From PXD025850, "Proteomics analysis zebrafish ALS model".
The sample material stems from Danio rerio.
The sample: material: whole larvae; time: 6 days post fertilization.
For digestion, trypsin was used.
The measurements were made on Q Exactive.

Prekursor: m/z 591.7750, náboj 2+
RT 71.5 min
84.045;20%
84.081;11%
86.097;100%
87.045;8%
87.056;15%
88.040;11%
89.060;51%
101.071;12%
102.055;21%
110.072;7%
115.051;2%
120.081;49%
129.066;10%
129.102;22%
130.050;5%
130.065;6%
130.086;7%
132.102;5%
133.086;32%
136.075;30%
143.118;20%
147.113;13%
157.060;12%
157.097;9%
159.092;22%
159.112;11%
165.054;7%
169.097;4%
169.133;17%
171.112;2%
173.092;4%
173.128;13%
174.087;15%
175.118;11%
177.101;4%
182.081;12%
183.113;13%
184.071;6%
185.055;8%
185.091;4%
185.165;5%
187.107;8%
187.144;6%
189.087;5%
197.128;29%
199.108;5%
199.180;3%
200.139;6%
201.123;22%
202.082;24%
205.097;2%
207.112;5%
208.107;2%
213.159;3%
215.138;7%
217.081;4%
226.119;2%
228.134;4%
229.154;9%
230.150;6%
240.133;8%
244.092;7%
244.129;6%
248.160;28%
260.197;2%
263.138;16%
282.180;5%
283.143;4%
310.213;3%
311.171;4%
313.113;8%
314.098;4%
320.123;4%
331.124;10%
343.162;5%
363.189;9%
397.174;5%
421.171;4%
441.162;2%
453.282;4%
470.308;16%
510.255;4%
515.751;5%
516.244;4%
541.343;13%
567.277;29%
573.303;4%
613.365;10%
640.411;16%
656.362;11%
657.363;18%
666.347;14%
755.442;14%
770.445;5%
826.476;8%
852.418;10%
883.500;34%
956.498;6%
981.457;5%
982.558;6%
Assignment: NSEWVGFDTK
Chance of being right: 99%
Mods: none; Elemental formula: C53H75N13O18; Mass error: +0.1 ppm; Intensity explained: 33%; Backbone bonds with an ion: 8 of 9
Peak annotations: [(84.045, "E-H2O immonium"), (84.081, "K-NH3 immonium"), (87.056, "a1+"), (88.040, "D immonium"), (102.055, "E immonium"), (120.081, "F immonium"), (129.102, "y1-H2O+"), (130.086, "y1-NH3+"), (147.113, "y1+"), (159.092, "W immonium"), (174.087, "a2+"), (184.071, "b2-H2O+"), (185.055, "b2-NH3+"), (202.082, "b2+"), (230.150, "y2-H2O+"), (248.160, "y2+"), (313.113, "b3-H2O+"), (314.098, "b3-NH3+"), (320.123, "internal-GFD"), (331.124, "b3+"), (363.189, "y3+"), (421.171, "internal-GFDT"), (510.255, "y4+"), (567.277, "y5+"), (666.347, "y6+"), (852.418, "y7+"), (981.457, "y8+")]